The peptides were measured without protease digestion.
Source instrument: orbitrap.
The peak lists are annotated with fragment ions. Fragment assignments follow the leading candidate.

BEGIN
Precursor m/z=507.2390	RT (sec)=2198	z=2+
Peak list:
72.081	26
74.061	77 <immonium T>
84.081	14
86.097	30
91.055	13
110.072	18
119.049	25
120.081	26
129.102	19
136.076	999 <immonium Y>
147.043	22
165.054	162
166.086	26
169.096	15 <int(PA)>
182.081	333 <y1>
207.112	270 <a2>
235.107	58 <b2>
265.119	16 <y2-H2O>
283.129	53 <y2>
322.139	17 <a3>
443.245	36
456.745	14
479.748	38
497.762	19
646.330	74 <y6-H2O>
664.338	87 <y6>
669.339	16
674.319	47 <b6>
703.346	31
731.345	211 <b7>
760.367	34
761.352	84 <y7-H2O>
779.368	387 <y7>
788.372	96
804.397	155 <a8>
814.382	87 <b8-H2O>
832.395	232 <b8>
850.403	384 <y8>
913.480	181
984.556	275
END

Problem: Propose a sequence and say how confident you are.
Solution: YADRPAGTY, probability 99%

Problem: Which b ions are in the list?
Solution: b2, b6, b7 and b8.